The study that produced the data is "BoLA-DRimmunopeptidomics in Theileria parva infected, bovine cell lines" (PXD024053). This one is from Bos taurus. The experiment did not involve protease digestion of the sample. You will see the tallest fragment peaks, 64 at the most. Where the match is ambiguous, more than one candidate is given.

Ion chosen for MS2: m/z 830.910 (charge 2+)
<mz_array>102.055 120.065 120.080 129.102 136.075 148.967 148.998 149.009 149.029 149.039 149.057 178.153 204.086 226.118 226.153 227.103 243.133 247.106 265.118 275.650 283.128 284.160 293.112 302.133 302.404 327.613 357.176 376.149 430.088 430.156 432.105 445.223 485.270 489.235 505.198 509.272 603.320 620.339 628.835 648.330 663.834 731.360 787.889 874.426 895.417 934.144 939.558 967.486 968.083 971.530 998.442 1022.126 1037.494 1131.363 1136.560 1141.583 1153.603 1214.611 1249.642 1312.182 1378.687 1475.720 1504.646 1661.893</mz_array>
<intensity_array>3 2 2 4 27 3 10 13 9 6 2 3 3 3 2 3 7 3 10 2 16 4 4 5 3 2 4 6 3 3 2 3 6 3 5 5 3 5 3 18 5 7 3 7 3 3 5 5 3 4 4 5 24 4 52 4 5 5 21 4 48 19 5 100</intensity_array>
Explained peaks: 102.055 (y1-H2O+), 120.065 (y1+), 136.075 (immonium Y), 226.118 (b2-H2O+), 227.103 (b2-NH3+), 243.133 (int. IE), 265.118 (y2-H2O+), 283.128 (y2+), 293.112 (int. EY), 357.176 (int. DQI), 485.270 (b4+), 489.235 (int. PEYV), 620.339 (a5+), 648.330 (b5+), 731.360 (int. PEYVIE), 874.426 (b7+), 1037.494 (b8+), 1136.560 (b9+), 1249.642 (b10+), 1378.687 (b11+)
Ranked matches: {"KDQIYPEYVIEYT": "99%"}
Modifications: none
Chemical formula: C78H113N15O25
Matched intensity: 48%
Bonds covered: 8 of 12
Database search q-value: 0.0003
Taxon: Bos taurus
Residues the ladder does not order: K1-I4, P6-E7